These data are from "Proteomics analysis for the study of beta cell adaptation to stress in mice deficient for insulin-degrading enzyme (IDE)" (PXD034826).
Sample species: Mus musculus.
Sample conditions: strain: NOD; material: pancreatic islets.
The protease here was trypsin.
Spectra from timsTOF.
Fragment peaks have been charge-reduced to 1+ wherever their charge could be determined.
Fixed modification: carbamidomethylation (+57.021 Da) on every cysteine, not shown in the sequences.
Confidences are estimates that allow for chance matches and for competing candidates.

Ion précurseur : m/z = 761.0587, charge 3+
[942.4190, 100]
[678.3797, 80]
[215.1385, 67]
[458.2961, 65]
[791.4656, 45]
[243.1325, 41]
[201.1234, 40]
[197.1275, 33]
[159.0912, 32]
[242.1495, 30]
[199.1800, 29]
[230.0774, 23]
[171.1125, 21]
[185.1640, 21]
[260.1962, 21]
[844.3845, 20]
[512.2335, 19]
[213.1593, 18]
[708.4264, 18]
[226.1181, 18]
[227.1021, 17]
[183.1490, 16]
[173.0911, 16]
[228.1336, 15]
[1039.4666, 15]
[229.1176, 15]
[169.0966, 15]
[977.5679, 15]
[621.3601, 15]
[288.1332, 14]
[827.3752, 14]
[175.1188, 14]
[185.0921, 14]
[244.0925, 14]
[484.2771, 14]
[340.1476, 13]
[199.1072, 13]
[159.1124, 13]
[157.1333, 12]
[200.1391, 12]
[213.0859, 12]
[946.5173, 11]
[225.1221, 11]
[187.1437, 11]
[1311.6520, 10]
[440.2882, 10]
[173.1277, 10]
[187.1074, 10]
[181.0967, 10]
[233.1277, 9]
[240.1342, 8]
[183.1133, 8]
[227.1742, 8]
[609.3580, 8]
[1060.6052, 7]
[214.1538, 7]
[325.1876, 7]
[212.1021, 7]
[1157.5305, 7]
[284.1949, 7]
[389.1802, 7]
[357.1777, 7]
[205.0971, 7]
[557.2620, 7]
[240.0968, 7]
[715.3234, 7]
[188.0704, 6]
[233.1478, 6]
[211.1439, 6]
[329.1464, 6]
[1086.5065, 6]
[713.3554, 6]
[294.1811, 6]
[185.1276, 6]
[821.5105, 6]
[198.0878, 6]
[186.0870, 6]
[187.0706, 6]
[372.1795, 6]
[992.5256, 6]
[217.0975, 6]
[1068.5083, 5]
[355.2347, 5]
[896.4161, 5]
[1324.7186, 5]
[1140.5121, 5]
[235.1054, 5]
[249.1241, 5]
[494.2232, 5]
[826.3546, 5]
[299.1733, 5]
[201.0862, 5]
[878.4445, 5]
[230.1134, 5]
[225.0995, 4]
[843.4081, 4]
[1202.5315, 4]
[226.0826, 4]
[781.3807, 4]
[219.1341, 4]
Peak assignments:
260.1962: y2 +LK
458.2961: y4 +PT
621.3601: y5 +Y
678.3797: y6 +G
791.4656: y7 +L
977.5679: y9 +SV
1324.7186: y12 +EAF
243.1325: b2 +EL
715.3234: b7
1086.5065: b10 +ELE
1157.5305: b11 +A
440.2882: y4-H2O
225.1221: b2-H2O
340.1476: b3-H2O
512.2335: b5-H2O
826.3546: b8-H2O
1140.5121: b11-NH3
215.1385: a2
357.1777: internal NEL
Interpretation: ELDATANELEAFSVLGYPTLK
Match confidence: confident, 99%
Formula: C103H161N23O35
Monoisotopic mass: 2280.1525 Da
Matched intensity: 31%
Protein match: Protein disulfide-isomerase A2 (Pdia2, D3Z6P0)
Peptide ends: one end was not made by the enzyme
Residues the ladder does not order: E1-L2, D3-N7, E8-L9, S13-V14, P18-T19, L20-K21